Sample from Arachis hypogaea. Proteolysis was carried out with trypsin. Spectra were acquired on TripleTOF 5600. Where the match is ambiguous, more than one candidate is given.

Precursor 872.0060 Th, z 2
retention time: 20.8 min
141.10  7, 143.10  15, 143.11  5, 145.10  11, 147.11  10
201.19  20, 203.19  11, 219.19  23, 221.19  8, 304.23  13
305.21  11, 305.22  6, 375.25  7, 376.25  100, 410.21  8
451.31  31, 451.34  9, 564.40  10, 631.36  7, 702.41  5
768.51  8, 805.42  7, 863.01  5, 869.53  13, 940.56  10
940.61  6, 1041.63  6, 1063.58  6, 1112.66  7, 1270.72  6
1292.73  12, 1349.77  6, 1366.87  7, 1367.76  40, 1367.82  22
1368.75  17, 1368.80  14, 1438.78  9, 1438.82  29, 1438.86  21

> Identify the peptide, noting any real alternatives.
(+304.21)-APSAATATGFLK(+304.21)
Confidence in the match: 99%

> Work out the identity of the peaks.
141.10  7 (unassigned), 143.10  15 (unassigned), 143.11  5 (unassigned), 145.10  11 (unassigned), 147.11  10 (unassigned)
201.19  20 (unassigned), 203.19  11 (unassigned), 219.19  23 (unassigned), 221.19  8 (unassigned), 304.23  13 (unassigned)
305.21  11 (unassigned), 305.22  6 (unassigned), 375.25  7 (unassigned), 376.25  100 (b1+), 410.21  8 (unassigned)
451.31  31 (y1+), 451.34  9 (unassigned), 564.40  10 (y2+), 631.36  7 (b4+), 702.41  5 (b5+)
768.51  8 (unassigned), 805.42  7 (unassigned), 863.01  5 (prec-H2O++), 869.53  13 (y5+), 940.56  10 (y6+)
940.61  6 (unassigned), 1041.63  6 (y7+), 1063.58  6 (unassigned), 1112.66  7 (y8+), 1270.72  6 (y10+)
1292.73  12 (b11+), 1349.77  6 (y11-H2O+), 1366.87  7 (unassigned), 1367.76  40 (y11+), 1367.82  22 (unassigned)
1368.75  17 (unassigned), 1368.80  14 (unassigned), 1438.78  9 (unassigned), 1438.82  29 (unassigned), 1438.86  21 (unassigned)

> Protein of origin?
2-oxoglutarate dehydrogenase, mitochondrial (Ahy_A04g017206, A0A445DAD3), residues 1017 to 1028.

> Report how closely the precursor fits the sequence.
Against the calculated m/z of 872.0167, the error is -12.2 ppm.

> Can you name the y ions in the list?
y1, y2, y5, y6, y7, y8, y10 and y11.